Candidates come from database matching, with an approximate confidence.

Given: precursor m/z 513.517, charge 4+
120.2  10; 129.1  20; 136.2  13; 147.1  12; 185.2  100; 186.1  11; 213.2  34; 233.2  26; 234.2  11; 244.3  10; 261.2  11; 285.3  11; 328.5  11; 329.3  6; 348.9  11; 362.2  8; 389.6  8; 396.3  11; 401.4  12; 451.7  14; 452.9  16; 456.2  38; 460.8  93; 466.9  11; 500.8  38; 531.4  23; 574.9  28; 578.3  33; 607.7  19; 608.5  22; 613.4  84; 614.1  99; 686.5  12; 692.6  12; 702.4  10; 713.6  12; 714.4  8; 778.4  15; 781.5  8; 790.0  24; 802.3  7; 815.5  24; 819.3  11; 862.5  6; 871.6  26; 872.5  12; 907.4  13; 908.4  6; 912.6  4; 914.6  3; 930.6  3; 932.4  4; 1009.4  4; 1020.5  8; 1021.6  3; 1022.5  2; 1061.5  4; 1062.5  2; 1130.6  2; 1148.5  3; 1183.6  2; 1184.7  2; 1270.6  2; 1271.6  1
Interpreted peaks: 129.1 y1-H2O+; 136.2 Imm-Y; 147.1 y1+; 185.2 a2+; 213.2 b2+; 362.2 y3+; 578.3 y5+; 614.1 y16+++; 778.4 y7+; 781.5 b7+; 790.0 y14++; 862.5 y15-H2O++; 871.6 y15++; 907.4 y8+; 908.4 y8+ isotope; 1020.5 y9+; 1021.6 y9+ isotope; 1183.6 y10+; 1270.6 y11+; 1271.6 y11+ isotope
Sequence: LVPYGNHSYLESLTDKSK [99%]
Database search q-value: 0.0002; Taxon: Mus musculus; Order not shown by the fragments: L1-V2, G5-H7, S12-L13, T14-D15, K16-S17

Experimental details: Source organism: Mus musculus. Conditions of this sample: strain: Swiss; material: brain synaptic membrane fraction; time: postnatal day 15. Proteolytic enzyme: trypsin. These are HCD spectra acquired on Orbitrap Fusion. Fragments were measured at unit resolution, so match them within 0.5 m/z.